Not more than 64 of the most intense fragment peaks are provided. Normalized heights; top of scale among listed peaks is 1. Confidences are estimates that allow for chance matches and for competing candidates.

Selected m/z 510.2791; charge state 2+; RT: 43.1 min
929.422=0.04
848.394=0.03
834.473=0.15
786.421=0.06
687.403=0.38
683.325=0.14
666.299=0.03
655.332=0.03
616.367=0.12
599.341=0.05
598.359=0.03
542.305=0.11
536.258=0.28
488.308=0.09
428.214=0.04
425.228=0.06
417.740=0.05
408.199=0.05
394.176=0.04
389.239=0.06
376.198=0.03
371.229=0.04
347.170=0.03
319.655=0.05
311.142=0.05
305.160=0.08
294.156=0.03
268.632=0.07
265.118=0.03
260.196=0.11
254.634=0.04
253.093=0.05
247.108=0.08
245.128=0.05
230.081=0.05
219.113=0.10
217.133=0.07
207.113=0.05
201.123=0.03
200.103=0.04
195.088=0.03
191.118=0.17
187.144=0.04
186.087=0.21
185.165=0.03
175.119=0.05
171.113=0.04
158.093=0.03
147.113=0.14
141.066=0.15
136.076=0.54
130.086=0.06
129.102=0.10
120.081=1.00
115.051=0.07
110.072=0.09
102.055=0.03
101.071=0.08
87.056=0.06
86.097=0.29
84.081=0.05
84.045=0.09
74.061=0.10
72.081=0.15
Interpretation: GGAFAQVELK [very strong, 99%]
Mass error: -1.1 ppm | Matched intensity: 59% | Bond coverage: 8 of 9 | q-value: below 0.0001 | Protein: Elongation factor P (efp, A1B5N3) | Position in protein: 35-44 | Organism: Paracoccus denitrificans | Neutral mass: 1018.544 Da | Residues the ladder does not order: none
Fragment assignments: y1 +K at 147.113, y2 +L at 260.196, y3 +E at 389.239, y4 +V at 488.308, y5 +Q at 616.367, y6 +A at 687.403, y7 +F at 834.473, y7 2+ at 417.740, b2 +GG at 115.051, b3 +A at 186.087, y1-H2O at 129.102, y1-NH3 at 130.086, y3-H2O at 371.229, y5-H2O at 598.359, y5-NH3 at 599.341, a2 at 87.056, a3 at 158.093, internal-AF-CO at 191.118, internal-AQ at 200.103, internal-AF at 219.113, internal-FAQ at 347.170, internal-AQVE at 428.214, imm V at 72.081, imm E-H2O at 84.045, imm K-NH3 at 84.081, imm L/I at 86.097, imm Q at 101.071, imm E at 102.055, imm F at 120.081

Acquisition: Species sampled: Paracoccus denitrificans SD1. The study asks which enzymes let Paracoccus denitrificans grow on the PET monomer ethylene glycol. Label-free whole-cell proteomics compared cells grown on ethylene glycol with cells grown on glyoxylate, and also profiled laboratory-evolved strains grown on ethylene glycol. The peptides result from digestion with trypsin. The mass spectrometer used was Orbitrap Exploris 480, with HCD as the fragmentation method.